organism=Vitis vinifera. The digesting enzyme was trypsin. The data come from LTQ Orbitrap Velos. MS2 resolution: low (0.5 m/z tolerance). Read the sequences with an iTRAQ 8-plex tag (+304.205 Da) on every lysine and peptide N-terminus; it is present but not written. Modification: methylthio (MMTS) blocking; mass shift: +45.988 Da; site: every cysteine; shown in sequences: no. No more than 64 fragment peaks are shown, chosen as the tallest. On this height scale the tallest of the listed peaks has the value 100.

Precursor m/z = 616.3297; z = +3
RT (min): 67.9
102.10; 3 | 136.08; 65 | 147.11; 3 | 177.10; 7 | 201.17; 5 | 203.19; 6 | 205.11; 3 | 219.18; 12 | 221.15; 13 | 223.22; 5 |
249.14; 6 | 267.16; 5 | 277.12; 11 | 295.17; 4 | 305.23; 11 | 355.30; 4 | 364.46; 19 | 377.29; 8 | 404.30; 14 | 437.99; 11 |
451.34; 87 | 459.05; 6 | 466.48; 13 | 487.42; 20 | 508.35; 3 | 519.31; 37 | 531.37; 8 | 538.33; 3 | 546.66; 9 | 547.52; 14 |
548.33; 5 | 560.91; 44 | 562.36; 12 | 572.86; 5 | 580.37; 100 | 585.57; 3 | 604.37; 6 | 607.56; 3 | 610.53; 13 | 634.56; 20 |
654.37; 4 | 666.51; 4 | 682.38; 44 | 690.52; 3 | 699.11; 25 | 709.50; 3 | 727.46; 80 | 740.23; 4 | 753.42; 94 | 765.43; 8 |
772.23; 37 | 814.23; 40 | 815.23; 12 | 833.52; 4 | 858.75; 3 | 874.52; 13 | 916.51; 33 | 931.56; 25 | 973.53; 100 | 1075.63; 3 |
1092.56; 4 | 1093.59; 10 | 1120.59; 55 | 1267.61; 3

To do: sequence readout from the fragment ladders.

The precursor's neutral mass is 1845.967 Da, given m/z 616.3297 and charge 3+.

Take water plus a proton (19.018) as the start and read the y series from the C-terminus:
y1 451.34: +432.32 = K(+304.21)
y2 580.37: +129.03 = E
y3 727.46: +147.09 = F
y4 874.52: +147.06 = F
y5 931.56: +57.04 = G
How far from the last y ion to MH+? 915.41 = a gap, not read here

The b-ion series, read from the N-terminus, with a start of 1.007 (one proton):
b1 404.30: +403.29 = V with the terminal +304.21
b2 519.31: +115.01 = D
b3 682.38: +163.07 = Y
b4 753.42: +71.04 = A
b5 916.51: +163.09 = Y
b6 973.53: +57.02 = G
b7 1120.59: +147.06 = F
b8 1267.61: +147.02 = F
Delta (MH+ - H2O - last b): 561.35 = a gap consistent with E + K(+304.21)

Matched peptide: VDYAYGFFEK. Calculated mass: 1845.976 Da.

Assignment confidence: 99%
Peak assignments:
  580.37 y2
  973.53 b6
  753.42 b4
  451.34 y1
  727.46 y3
  136.08 immonium Y
  1120.59 b7
  560.91 b7 2+
  682.38 b3
  519.31 b2
  916.51 b5
  699.11 b9 2+
  931.56 y5
  634.56 b8 2+
  487.42 b6 2+
  364.46 y3 2+
  404.30 b1
  466.48 y5 2+
  874.52 y4
  610.53 precursor-H2O 3+
  562.36 y2-H2O
  437.99 y4 2+
  654.37 a3
  1267.61 b8
  709.50 y3-H2O